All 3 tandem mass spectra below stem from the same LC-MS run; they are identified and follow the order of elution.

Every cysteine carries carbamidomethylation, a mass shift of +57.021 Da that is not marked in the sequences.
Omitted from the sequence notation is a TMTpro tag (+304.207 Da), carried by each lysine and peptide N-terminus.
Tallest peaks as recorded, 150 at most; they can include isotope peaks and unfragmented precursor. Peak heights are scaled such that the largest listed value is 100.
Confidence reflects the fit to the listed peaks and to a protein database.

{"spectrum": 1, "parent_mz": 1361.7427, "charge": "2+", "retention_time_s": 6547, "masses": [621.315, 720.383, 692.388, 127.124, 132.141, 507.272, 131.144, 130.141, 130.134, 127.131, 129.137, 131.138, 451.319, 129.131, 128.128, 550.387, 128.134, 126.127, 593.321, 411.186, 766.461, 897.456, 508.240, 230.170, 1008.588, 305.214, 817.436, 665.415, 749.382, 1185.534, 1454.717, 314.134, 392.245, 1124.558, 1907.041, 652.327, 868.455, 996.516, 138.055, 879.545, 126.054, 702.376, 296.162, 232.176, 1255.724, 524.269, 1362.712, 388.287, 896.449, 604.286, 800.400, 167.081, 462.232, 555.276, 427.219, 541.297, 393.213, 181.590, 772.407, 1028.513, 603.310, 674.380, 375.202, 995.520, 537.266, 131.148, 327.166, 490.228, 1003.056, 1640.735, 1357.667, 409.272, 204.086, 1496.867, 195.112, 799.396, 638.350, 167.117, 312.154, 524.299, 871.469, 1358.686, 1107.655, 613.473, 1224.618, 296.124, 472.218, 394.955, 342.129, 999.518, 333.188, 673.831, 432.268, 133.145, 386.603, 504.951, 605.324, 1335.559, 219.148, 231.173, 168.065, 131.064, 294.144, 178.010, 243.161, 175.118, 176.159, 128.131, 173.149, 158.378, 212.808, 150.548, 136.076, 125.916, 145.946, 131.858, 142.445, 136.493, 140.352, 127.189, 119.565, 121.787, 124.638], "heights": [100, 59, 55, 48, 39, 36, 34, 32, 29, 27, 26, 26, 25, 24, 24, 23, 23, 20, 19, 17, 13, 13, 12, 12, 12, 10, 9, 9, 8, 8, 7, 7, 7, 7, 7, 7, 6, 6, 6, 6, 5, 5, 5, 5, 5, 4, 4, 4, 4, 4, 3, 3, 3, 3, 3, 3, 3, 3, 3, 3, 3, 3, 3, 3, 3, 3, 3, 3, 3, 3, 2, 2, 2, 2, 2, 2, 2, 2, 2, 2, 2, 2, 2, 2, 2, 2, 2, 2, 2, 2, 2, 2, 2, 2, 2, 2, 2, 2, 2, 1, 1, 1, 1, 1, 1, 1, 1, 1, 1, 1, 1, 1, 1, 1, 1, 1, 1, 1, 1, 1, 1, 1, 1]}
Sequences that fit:
  SDNVPPPTDLQFVELTDVK [firm, 99%]
Identified fragments: 621.315 b3 | 720.383 b4 | 692.388 a4 | 127.124 tag reporter | 132.141 tag reporter | 507.272 b2 | 131.144 tag reporter | 130.141 tag reporter | 130.134 tag reporter | 127.131 tag reporter | 129.137 tag reporter | 131.138 tag reporter | 451.319 y1 | 129.131 tag reporter | 128.128 tag reporter | 550.387 y2 | 128.134 tag reporter | 126.127 tag reporter | 593.321 a3 | 411.186 int PPTD | 766.461 y4 | 897.456 b6-NH3 | 508.240 int PPPTD | 1008.588 y6 | 305.214 whole tag | 817.436 b5 | 665.415 y3 | 314.134 int PTD | 392.245 b1 | 652.327 int PPTDLQ | 879.545 y5 | 702.376 b4-H2O | 296.162 int PPT | 524.269 int PPTDL | 604.286 b3-NH3 | 555.276 int PTDLQ | 427.219 int PTDL | 393.213 int PPPT | 603.310 b3-H2O | 375.202 int QFV | 131.148 tag reporter | 195.112 int PP | 167.117 int PP-CO | 1107.655 y7 | 296.124 int PTD-H2O | 133.145 tag reporter | 128.131 tag reporter

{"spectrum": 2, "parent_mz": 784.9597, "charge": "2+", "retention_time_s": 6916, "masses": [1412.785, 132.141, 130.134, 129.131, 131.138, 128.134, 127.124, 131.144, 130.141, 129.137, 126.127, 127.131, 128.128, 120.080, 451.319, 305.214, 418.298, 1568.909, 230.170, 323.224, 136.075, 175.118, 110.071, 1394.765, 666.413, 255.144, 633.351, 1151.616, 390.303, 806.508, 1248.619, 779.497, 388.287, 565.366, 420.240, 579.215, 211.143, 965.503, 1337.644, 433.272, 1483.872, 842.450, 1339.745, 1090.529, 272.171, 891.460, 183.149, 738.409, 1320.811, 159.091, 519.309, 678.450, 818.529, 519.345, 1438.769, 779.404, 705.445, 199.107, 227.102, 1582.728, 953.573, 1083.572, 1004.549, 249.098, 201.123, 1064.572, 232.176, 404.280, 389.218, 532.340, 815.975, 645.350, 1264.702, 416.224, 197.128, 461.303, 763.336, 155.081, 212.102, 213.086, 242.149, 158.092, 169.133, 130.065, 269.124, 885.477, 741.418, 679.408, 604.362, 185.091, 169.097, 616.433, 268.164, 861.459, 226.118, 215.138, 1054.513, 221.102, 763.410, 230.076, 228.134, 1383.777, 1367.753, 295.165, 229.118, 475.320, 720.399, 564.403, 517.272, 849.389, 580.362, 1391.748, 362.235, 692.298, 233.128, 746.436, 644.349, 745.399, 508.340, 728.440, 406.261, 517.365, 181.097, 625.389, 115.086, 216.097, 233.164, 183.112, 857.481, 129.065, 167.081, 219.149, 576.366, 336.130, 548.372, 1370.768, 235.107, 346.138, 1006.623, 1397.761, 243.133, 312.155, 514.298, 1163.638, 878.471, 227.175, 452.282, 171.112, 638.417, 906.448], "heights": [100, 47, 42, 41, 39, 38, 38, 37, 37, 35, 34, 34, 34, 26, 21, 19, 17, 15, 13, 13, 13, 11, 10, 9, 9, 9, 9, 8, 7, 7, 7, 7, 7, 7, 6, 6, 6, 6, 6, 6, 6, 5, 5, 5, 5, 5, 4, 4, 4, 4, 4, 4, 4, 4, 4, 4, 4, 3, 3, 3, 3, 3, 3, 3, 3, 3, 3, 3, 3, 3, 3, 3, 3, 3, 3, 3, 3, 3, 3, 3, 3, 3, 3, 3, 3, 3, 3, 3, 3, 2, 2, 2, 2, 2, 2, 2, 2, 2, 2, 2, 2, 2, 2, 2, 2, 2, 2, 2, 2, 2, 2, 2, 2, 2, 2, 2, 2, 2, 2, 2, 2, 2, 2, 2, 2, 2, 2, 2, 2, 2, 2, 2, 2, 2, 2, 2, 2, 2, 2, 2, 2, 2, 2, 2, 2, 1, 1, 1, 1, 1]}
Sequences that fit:
  LFLQFVTGSPR [firm, 99%]
Identified fragments: 132.141 tag reporter | 130.134 tag reporter | 129.131 tag reporter | 131.138 tag reporter | 128.134 tag reporter | 127.124 tag reporter | 131.144 tag reporter | 130.141 tag reporter | 129.137 tag reporter | 126.127 tag reporter | 127.131 tag reporter | 128.128 tag reporter | 120.080 immonium F | 305.214 whole tag | 418.298 b1 | 1568.909 p | 175.118 y1 | 255.144 y2-NH3 | 1151.616 y10 | 390.303 a1 | 806.508 b4 | 565.366 b2 | 272.171 y2 | 891.460 y8 | 678.450 b3 | 953.573 b5 | 1004.549 y9 | 389.218 int FLQ | 416.224 y4 | 158.092 y1-NH3 | 763.410 y7 | 517.272 y5 | 745.399 y7-H2O

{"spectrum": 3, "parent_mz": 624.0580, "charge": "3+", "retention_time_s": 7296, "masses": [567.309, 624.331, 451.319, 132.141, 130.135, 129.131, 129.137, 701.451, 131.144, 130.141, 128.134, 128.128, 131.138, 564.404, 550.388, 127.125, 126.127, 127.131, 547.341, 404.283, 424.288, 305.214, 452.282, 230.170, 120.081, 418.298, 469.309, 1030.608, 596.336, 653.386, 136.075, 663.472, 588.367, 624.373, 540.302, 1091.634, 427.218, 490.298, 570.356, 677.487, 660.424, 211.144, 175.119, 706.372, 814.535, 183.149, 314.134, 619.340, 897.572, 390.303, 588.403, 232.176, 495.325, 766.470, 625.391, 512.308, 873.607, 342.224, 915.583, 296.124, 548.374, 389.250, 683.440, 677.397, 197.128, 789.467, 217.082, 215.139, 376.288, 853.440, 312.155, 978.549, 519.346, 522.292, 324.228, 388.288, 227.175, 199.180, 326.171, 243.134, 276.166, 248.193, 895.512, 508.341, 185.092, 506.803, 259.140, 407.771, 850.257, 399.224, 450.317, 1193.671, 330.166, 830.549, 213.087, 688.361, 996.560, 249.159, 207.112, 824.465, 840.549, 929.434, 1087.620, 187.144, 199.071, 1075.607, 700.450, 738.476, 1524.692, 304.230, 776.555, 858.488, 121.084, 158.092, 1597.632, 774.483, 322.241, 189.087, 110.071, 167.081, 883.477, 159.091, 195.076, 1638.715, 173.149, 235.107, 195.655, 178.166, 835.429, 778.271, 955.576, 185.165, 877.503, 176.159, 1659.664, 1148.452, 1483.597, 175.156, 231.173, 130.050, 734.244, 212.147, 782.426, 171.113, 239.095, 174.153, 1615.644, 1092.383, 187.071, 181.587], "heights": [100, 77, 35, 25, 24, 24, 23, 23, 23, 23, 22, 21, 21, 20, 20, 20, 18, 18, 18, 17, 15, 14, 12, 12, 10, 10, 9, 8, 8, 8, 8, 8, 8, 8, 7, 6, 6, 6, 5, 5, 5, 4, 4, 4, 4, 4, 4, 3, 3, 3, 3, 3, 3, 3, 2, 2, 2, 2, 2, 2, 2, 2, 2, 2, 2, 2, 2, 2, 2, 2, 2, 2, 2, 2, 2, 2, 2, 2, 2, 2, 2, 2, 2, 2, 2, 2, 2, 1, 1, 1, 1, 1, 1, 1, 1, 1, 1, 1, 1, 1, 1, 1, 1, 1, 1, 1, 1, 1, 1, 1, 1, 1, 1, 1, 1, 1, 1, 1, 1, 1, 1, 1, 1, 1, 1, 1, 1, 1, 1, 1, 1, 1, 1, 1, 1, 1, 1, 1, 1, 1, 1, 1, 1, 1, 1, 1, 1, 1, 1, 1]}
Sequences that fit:
  VPSLLTDYILK [firm, 99%]
Identified fragments: 451.319 y1 | 132.141 tag reporter | 130.135 tag reporter | 129.131 tag reporter | 129.137 tag reporter | 701.451 b4 | 131.144 tag reporter | 130.141 tag reporter | 128.134 tag reporter | 128.128 tag reporter | 131.138 tag reporter | 564.404 y2 | 127.125 tag reporter | 126.127 tag reporter | 127.131 tag reporter | 404.283 b1 | 305.214 whole tag | 1030.608 b7 | 136.075 immonium Y | 588.367 b3 | 570.356 b3-H2O | 677.487 y3 | 814.535 b5 | 897.572 b6-H2O | 512.308 int PSLLT | 915.583 b6 | 683.440 b4-H2O | 376.288 a1 | 312.155 int LTD-H2O | 1193.671 b8 | 330.166 int LTD | 840.549 y4 | 955.576 y5

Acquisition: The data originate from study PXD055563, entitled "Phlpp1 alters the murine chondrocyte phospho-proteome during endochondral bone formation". Sample organism: Mus musculus. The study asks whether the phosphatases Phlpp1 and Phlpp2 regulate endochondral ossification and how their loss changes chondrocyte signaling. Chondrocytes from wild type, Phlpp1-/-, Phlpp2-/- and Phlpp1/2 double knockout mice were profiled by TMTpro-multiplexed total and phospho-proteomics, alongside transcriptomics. Digestion: trypsin. Spectra from Orbitrap Fusion Lumos.